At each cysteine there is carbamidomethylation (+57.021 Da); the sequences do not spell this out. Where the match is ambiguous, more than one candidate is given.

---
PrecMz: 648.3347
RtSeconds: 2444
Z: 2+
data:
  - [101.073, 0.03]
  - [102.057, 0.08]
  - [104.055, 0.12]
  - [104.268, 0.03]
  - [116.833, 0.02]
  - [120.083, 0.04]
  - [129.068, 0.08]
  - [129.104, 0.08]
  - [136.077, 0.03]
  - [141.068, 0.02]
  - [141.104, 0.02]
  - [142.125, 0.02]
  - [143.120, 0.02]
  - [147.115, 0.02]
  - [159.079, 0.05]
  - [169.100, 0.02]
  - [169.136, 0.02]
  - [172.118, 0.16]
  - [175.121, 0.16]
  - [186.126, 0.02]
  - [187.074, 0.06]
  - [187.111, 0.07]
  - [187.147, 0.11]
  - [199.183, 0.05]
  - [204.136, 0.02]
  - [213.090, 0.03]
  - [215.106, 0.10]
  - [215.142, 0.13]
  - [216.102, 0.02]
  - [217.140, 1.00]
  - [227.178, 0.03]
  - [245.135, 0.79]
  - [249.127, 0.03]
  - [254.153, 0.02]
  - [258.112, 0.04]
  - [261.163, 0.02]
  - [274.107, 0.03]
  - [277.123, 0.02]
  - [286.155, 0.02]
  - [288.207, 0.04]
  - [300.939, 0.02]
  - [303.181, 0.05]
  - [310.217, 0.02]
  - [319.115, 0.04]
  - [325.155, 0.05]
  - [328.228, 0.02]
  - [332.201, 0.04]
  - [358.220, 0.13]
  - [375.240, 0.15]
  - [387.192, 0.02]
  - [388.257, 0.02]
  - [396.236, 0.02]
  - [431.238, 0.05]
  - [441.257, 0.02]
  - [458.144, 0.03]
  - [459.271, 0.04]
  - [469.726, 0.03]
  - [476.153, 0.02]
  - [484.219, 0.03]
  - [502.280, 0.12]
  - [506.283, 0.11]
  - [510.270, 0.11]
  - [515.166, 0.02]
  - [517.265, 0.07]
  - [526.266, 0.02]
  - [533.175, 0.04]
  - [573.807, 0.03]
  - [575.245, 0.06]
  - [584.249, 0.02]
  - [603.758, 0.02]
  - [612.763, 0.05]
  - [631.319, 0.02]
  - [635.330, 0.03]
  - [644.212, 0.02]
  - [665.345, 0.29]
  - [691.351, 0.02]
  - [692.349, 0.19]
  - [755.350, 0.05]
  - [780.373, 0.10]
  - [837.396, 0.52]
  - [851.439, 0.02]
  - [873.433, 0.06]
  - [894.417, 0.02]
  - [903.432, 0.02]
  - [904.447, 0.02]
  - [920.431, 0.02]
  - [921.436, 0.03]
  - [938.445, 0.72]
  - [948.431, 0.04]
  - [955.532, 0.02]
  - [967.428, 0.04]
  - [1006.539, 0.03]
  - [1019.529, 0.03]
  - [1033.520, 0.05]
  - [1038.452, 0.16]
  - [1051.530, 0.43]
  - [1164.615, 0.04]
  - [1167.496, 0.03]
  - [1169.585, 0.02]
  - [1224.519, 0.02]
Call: MLLTGDYAQQR
Match confidence: almost certain, 99%
Chemical formula: C55H90N16O18S
Calculated monoisotopic mass: 1294.6340 Da
Precursor mass error: +16.1 ppm
Matched intensity: 66%
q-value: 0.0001
From protein: Peptide ABC transporter substrate-binding protein (CKN69_08225, A0A2R7ZZ86)
Residues: 282-292
Protein's organism: Carnobacterium divergens
Neutral mass: 1294.655 Da
Stretches of unproven order: none
Fragment annotation: 101.073 [imm. Q] | 104.055 [imm. M] | 136.077 [imm. Y] | 141.068 [int. TG-H2O] | 159.079 [int. TG] | 175.121 [y1] | 187.147 [int. LT-CO] | 199.183 [int. LL-CO] | 215.142 [int. LT] | 217.140 [a2] | 227.178 [int. LL] | 245.135 [b2] | 274.107 [int. TGD] | 286.155 [y2-NH3] | 303.181 [y2] | 310.217 [int. LLT-H2O] | 328.228 [int. LLT] | 358.220 [b3] | 387.192 [int. LTGD] | 431.238 [y3] | 441.257 [b4-H2O] | 459.271 [b4] | 469.726 [y8(2+)] | 502.280 [y4] | 517.265 [y9-H2O(2+)] | 526.266 [y9(2+)] | 573.807 [y10-H2O(2+)] | 631.319 [b6] | 665.345 [y5] | 780.373 [y6] | 837.396 [y7] | 920.431 [y8-H2O] | 921.436 [y8-H2O+i] | 938.445 [y8] | 1033.520 [y9-H2O] | 1051.530 [y9] | 1164.615 [y10]

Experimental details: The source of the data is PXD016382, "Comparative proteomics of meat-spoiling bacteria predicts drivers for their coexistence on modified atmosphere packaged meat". Conditions of this sample: material: bacterial cells; medium: meat simulation medium; time: exponential growth phase. Digested with trypsin. Fragmentation: HCD; instrument: Q Exactive HF-X.